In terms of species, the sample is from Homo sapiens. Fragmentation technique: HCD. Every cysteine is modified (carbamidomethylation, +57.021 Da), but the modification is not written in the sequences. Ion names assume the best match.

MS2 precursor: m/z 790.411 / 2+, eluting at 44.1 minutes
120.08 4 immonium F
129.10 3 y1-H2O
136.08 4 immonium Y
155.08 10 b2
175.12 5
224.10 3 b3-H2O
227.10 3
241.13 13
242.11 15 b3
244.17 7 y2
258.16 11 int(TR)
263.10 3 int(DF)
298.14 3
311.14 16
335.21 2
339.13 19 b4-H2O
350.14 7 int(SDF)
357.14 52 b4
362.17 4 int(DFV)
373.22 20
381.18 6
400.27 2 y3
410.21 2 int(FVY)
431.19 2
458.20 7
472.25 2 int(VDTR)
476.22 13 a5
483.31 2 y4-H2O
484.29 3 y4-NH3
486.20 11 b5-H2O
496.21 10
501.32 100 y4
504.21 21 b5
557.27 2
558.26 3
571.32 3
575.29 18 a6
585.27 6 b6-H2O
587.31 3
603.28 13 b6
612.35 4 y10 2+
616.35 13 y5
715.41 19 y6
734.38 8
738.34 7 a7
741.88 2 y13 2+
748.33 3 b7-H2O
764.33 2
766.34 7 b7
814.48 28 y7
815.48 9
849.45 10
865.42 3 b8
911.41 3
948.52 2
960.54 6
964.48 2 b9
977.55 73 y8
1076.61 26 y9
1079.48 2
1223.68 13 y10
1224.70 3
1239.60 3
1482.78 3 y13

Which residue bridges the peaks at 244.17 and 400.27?
The gap amounts to 156.10; the matching residue is arginine (R) at residue mass 156.10.

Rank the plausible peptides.
1. PGSDFVYVVDTRPK: 0.99

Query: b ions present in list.
b2, b3, b4, b5, b6, b7, b8 and b9.

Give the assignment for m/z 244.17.
m/z: 244.17 | Ion: y2 | Description: the last 2 residues (PK), charge 1+

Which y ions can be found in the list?
y2, y3, y4, y5, y6, y7, y8, y9, y10 and y13.